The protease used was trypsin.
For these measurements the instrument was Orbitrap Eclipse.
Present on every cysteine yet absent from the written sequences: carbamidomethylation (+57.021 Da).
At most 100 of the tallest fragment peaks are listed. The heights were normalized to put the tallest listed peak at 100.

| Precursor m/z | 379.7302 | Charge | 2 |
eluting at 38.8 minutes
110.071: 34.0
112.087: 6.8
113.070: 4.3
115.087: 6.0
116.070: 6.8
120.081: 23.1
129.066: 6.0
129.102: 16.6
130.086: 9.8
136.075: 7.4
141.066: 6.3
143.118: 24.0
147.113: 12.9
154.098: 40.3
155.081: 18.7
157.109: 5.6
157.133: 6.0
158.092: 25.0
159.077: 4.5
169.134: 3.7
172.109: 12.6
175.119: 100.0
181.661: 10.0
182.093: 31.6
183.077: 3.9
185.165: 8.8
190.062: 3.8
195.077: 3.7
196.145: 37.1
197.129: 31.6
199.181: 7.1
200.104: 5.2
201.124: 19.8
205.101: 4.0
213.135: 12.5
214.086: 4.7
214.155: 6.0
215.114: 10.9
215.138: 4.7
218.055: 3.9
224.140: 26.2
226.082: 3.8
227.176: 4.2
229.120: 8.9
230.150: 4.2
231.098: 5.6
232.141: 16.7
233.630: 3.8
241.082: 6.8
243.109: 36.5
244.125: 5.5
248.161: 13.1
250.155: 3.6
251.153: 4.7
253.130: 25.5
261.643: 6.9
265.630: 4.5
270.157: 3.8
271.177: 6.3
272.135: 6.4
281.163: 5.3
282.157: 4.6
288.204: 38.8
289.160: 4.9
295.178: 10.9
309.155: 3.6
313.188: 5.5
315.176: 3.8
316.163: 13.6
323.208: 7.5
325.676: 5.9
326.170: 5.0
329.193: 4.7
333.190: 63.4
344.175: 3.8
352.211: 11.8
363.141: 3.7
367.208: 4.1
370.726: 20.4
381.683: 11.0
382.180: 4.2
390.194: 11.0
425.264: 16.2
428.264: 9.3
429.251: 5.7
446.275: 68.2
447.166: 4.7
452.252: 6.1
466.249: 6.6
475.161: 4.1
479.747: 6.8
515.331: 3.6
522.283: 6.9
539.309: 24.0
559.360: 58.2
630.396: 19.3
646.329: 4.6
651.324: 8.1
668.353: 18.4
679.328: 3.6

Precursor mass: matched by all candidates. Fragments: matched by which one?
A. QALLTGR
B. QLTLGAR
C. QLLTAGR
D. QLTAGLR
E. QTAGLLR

A, peptide QALLTGR.

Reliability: secure
Peak assignments: R-NH3 immonium at 112.087; y1-H2O at 157.109; y1-NH3 at 158.092; a2 at 172.109; y1 at 175.119; b2-H2O at 182.093; b2-NH3 at 183.077; b2 at 200.104; y2-NH3 at 215.114; y2 at 232.141; y5-H2O^2+ at 271.177; b3-H2O at 295.178; b3 at 313.188; y3-H2O at 315.176; y3-NH3 at 316.163; y3 at 333.190; precursor-H2O^2+ at 370.726; y4-H2O at 428.264; y4-NH3 at 429.251; y4 at 446.275; y5 at 559.360; y6 at 630.396